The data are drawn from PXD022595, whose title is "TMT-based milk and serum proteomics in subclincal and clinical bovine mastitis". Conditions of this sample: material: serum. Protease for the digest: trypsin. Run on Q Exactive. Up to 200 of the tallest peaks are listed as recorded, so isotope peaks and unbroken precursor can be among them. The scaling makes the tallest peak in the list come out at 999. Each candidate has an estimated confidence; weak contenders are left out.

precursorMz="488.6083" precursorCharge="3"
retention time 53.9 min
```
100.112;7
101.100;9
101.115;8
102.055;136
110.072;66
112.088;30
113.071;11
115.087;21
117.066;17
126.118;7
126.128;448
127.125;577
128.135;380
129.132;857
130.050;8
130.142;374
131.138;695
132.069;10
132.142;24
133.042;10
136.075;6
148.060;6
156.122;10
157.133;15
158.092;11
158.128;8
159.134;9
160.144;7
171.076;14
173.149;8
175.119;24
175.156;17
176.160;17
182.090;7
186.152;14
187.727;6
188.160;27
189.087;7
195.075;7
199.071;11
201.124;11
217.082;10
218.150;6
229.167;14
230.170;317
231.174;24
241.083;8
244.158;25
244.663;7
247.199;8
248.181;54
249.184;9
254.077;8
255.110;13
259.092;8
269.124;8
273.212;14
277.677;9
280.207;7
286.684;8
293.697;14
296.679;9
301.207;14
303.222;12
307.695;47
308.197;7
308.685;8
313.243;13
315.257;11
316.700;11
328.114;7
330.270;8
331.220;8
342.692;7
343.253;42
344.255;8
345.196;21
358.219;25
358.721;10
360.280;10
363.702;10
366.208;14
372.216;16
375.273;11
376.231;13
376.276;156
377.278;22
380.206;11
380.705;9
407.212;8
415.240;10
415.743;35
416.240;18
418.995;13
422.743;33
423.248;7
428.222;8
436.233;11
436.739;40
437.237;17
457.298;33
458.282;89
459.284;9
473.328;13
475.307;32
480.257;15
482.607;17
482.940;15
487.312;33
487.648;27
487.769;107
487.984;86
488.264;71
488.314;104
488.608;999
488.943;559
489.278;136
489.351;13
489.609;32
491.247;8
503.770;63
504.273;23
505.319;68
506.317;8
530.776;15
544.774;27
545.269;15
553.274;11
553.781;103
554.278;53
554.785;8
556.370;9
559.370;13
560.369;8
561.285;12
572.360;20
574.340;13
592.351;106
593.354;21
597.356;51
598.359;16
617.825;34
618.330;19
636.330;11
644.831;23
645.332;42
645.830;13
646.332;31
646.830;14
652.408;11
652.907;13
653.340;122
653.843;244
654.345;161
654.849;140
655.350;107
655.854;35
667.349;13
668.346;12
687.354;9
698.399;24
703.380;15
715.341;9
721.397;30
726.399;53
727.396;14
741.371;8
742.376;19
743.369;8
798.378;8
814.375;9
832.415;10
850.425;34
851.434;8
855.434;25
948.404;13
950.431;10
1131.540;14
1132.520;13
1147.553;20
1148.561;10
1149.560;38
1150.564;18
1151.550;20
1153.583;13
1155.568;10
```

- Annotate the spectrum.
  immonium E (102.055), immonium R-NH3 (112.088), tag reporter (126.118), tag reporter (126.128), tag reporter (127.125), tag reporter (128.135), tag reporter (129.132), tag reporter (130.142), tag reporter (131.138), tag reporter 13C (132.142), intact tag (230.170), intact tag 13C (231.174), y2-H2O^2+ (244.158), y3^2+ (296.679), b3^2+ (307.695), b3^2+ 13C (308.197), a1 (315.257), b1 (343.253), b1 13C (344.255), b4-NH3^2+ (363.702), b4^2+ (372.216), y1 (376.276), y1 13C (377.278), b5-NH3^2+ (428.222), b5^2+ (436.739), b5^2+ 13C (437.237), b2 (458.282), b2 13C (459.284), b6^2+ (480.257), parent-H2O^3+ (482.607), parent-H2O^3+ 13C (482.940), parent^3+ (488.608), parent^3+ 13C (488.943), parent^3+ 13C2 (489.278), parent^3+ 13C3 (489.609), y6^2+ (503.770), y6^2+ 13C (504.273), y2 (505.319), b7^2+ (544.774), y7^2+ (561.285), y3-H2O (574.340), y3 (592.351), y3 13C (593.354), b3-NH3 (597.356), b3-NH3 13C (598.359), y4-H2O (703.380), y4 (721.397), b4-NH3 (726.399), b4-NH3 13C (727.396), y5-H2O (832.415), y5 (850.425), y5 13C (851.434), b5-NH3 (855.434)

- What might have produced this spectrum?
  (+229.16)-LDREESEK(+229.16)
Confidence in the match: almost certain, 99%

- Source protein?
  Protein HP-25 homolog 1 (Q2KIX7), residues 190 to 197; it is shared, with other genes numbering 1.

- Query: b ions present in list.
  b1, b2, b3, b4, b5, b6 and b7.

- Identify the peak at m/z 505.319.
  The annotation at m/z 505.319 is y2, which stands for the last 2 residues (EK), charge 1+.

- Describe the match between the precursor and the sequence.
  The error is -0.2 ppm relative to the theoretical m/z of 488.6084.